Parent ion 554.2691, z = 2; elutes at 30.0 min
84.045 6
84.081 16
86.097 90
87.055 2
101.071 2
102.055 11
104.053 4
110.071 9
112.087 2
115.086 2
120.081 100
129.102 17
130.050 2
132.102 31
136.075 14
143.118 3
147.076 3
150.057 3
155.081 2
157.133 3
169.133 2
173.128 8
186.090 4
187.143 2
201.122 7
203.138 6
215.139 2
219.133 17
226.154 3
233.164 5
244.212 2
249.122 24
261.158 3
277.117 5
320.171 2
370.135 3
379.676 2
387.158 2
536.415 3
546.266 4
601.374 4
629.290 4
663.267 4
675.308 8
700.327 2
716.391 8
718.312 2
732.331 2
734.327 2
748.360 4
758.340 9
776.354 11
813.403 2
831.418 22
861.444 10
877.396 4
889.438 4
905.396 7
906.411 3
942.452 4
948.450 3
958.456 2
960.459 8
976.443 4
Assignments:
y1 +L	132.102
y2 +A	203.138
y6	716.391
y7 +D	831.418
y8 +E	960.459
b2 +FE	277.117
b5 +DDR	663.267
b6 +I	776.354
b7 +E	905.396
y7-18	813.403
y8-18	942.452
b6-18	758.340
b6-18^2	379.676
a2	249.122
a6	748.360
internal-DDR	387.158
E-18 immonium	84.045
L/I immonium	86.097
E immonium	102.055
R-17 immonium	112.087
F immonium	120.081
Possible identities:
1. FEDDRIEAL - almost certain, 99%
PTMs: none
Elemental formula: C48H74N12O18
Precursor mass error: -0.7 ppm
Intensity explained: 64%
Bonds covered: 7 of 8
Source protein: Presequence protease, mitochondrial (PITRM1, Q5JRX3)
Protein's organism: Homo sapiens
Neutral mass: 1106.524 Da
Order not shown by the fragments: D4-R5

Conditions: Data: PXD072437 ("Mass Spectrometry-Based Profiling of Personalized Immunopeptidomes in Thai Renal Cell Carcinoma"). This one is from Homo sapiens. Sample details: material: kidney tumour tissue; clinical group: renal cell carcinoma; extract: HLA class I immunopeptides (W6/32 immunoprecipitation); fraction: 3. The samples were not digested with a protease. Instrument for these spectra: Q Exactive HF.